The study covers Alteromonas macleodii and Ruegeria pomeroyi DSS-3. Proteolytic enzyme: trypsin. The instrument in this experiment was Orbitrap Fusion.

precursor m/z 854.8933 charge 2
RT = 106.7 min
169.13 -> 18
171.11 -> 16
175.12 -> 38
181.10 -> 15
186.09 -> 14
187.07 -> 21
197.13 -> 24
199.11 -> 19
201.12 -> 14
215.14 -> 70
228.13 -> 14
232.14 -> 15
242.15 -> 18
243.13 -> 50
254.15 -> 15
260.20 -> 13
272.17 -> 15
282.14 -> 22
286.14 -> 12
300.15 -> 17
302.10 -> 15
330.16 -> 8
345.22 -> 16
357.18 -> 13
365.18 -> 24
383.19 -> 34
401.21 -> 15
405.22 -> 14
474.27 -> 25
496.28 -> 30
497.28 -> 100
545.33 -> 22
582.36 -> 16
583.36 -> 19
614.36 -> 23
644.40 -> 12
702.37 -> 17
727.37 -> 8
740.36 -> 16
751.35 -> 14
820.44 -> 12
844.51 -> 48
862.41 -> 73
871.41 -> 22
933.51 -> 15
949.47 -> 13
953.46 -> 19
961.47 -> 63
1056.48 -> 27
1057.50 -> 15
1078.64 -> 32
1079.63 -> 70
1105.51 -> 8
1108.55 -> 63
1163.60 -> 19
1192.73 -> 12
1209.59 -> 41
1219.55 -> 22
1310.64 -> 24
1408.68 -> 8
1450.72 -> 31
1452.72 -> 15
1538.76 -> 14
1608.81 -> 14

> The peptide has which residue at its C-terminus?
Arginine, R.

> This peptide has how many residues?
Peptide length = 15 residues.

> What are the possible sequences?
  ADDPTTFVC(cam)LDELGR - 99%

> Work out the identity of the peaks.
y_7 at 862.41; y_8 at 961.47; y_9 at 1108.55; y_10 at 1209.59; y_1 at 175.12; y_4 at 474.27; y_11 at 1310.64; int PTT-H2O at 282.14; b_2 at 187.07; int PTT at 300.15; y_6 at 702.37; y_3 at 345.22; y_2 at 232.14; b_3 at 302.10